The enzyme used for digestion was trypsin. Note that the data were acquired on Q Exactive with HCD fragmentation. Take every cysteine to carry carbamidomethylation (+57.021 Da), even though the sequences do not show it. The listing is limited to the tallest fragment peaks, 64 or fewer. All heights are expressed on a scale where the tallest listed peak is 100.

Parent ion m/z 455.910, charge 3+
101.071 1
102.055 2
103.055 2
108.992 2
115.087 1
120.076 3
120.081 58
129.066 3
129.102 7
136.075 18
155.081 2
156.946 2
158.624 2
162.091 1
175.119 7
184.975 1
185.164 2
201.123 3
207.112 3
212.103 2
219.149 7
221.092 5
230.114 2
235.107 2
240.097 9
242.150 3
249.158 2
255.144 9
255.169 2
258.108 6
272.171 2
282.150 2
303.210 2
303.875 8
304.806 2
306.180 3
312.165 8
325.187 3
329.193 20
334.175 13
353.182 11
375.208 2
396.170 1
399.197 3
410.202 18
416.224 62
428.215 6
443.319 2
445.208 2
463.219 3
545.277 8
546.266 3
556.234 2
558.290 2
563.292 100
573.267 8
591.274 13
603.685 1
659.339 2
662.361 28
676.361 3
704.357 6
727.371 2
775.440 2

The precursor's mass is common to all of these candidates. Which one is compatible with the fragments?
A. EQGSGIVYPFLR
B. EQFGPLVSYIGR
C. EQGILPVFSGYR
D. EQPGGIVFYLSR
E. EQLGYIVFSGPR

Choose E, EQLGYIVFSGPR. Match counts for b and y ions: 2 for A, 2 for B, 3 for C, 2 for D and 12 for E.

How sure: high
Labelled peaks: 101.07 -> imm(Q) | 102.06 -> a1 | 120.08 -> imm(F) | 136.08 -> imm(Y) | 155.08 -> int GP | 175.12 -> y1 | 207.11 -> int FS-CO | 221.09 -> int GY | 230.11 -> a2 | 235.11 -> int FS | 240.10 -> b2-H2O | 242.15 -> int QL | 255.14 -> y2-NH3 | 258.11 -> b2 | 272.17 -> y2 | 282.15 -> y5++ | 312.17 -> y3-NH3 | 329.19 -> y3 | 334.18 -> int LGY | 353.18 -> b3-H2O | 399.20 -> y4-NH3 | 410.20 -> b4-H2O | 416.22 -> y4 | 428.22 -> b4 | 545.28 -> y5-H2O | 546.27 -> y5-NH3 | 563.29 -> y5 | 573.27 -> b5-H2O | 591.27 -> b5 | 662.36 -> y6 | 676.36 -> a6 | 704.36 -> b6 | 775.44 -> y7